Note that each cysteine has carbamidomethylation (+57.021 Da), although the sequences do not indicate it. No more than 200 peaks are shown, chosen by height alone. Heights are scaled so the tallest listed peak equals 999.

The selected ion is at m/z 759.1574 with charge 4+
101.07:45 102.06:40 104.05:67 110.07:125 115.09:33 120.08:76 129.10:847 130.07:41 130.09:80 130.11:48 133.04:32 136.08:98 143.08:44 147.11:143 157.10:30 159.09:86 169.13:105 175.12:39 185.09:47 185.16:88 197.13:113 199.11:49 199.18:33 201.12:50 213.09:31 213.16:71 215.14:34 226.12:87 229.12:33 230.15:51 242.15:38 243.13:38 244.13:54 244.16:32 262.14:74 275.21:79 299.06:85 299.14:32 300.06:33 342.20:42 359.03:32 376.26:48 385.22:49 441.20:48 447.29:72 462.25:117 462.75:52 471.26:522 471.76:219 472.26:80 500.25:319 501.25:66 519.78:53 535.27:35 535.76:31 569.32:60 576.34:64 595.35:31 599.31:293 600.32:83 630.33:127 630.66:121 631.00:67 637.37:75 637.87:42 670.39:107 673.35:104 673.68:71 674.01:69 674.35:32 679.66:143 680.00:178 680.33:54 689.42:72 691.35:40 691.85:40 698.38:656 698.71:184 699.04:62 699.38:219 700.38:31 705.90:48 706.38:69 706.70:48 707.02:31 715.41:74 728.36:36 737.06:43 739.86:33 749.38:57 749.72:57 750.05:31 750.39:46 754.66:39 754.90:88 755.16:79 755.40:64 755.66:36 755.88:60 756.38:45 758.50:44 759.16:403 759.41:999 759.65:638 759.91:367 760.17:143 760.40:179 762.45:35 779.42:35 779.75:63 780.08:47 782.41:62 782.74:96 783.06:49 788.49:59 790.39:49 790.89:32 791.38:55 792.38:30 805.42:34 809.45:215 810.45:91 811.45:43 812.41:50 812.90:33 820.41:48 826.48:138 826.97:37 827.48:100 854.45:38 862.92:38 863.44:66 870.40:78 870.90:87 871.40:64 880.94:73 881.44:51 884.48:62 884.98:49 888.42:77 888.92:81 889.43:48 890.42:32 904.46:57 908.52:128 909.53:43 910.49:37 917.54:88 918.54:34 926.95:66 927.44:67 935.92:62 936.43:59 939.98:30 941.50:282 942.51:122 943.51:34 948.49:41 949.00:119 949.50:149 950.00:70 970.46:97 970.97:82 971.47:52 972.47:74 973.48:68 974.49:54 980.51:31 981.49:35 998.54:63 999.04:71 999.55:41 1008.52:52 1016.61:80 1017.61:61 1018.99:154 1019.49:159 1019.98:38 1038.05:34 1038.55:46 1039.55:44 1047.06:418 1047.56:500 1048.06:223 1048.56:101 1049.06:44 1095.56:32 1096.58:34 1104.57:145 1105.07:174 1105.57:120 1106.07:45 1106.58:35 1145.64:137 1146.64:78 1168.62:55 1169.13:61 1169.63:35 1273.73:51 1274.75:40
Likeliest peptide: RDIDVVKDPVEDELHKEVEVIEATKK (99%)
Chemical formula: C132H221N35O46
Mass error: -0.8 ppm
Intensity explained: 61%
Bonds covered: 23 of 25
Protein: Tektin-2 (TEKT2, Q9UIF3)
Position in protein: 124-149
Protein's organism: Homo sapiens
Peaks accounted for: 129.10 [y1-H2O]; 698.38 [b6]; 471.26 [b8++]; 1047.56 [y18++ isotope]; 1047.06 [y18++]; 759.16 [precursor++++]; 500.25 [b4]; 599.31 [b5]; 941.50 [b8]; 1048.06 [y18++ 2nd isotope]; 699.38 [b6 isotope]; 471.76 [b8++ isotope]; 809.45 [b7-NH3]; 1105.07 [y19++ isotope]; 949.50 [y16++ isotope]; 1104.57 [y19++]; 147.11 [y1]; 826.48 [b7]; 1145.64 [y10]; 630.33 [b16+++]; 110.07 [H immonium]; 942.51 [b8 isotope]; 630.66 [b16+++ isotope]; 1105.57 [y19++ 2nd isotope]; 949.00 [y16++]; 462.25 [b8-H2O++]; 197.13 [PV internal]; 670.39 [a6]; 169.13 [PV-CO internal]; 673.35 [b17+++]; 1048.56 [y18++ 3rd isotope]; 827.48 [b7 isotope]; 810.45 [b7-NH3 isotope]; 917.54 [y8]; 185.16 [VI-CO internal]; 754.90 [precursor-NH3++++]; 600.32 [b5 isotope]; 472.26 [b8++ 2nd isotope]; 130.09 [y1-NH3]; 1016.61 [y9]; 755.16 [precursor-NH3++++ isotope]; 275.21 [y2]; 1146.64 [y10 isotope]; 637.37 [y11++]; 880.94 [b15++]; 689.42 [y6]; 447.29 [y4]; 213.16 [VI internal]; 673.68 [b17+++ isotope]; 999.04 [y17++ isotope]; 950.00 [y16++ 2nd isotope]; 674.01 [b17+++ 2nd isotope]; 631.00 [b16+++ 2nd isotope]; 501.25 [b4 isotope]; 576.34 [y5]; 755.40 [precursor-NH3++++ 2nd isotope]; 998.54 [y17++]; 779.75 [y20+++ isotope]; 884.48 [y15++]; 782.41 [b20+++]; 1017.61 [y9 isotope]; 1169.13 [y20++ isotope]; 755.88 [b13++]; 569.32 [b10++]; 788.49 [y7]; 749.72 [b19+++ isotope]; 749.38 [b19+++]; 1168.62 [y20++]; 244.13 [KD internal]; 519.78 [b9++]; 462.75 [b8-H2O++ isotope]; 1273.73 [y11]; 230.15 [TK internal]; 812.41 [b14++]; 201.12 [DI-CO internal]; 884.98 [y15++ isotope]; 385.22 [b3]; 376.26 [y3]; 705.90 [y12++]; 130.11 [y1-H2O isotope]; 441.20 [DPVE internal]; 185.09 [DP-CO internal]; 1038.55 [y18-H2O++ isotope]; 750.39 [b19+++ 3rd isotope]; 756.38 [b13++ isotope]; 1106.07 [y19++ 3rd isotope]; 811.45 [b7-NH3 2nd isotope]; 637.87 [y11++ isotope]; 342.20 [EVI internal]; 999.55 [y17++ 2nd isotope]; 691.35 [b12++]; 102.06 [E immonium]; 691.85 [b12++ isotope]; 754.66 [precursor-H2O++++]; 243.13 [EL internal]; 826.97 [y14++]; 779.42 [y20+++]; 1169.63 [y20++ 2nd isotope]; 762.45 [y13++]; 918.54 [y8 isotope]; 215.14 [EL-CO internal]; 943.51 [b8 2nd isotope]; 1038.05 [y18-H2O++]; 229.12 [DI internal]; 1095.56 [y19-H2O++]; 674.35 [b17+++ 3rd isotope]; 750.05 [b19+++ 2nd isotope]; 213.09 [DP internal]; 939.98 [y16-H2O++]

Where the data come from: The sample was sourced from Homo sapiens. Conditions of this sample: material: ejaculated spermatozoa. The protease here was trypsin. Fragmentation = HCD.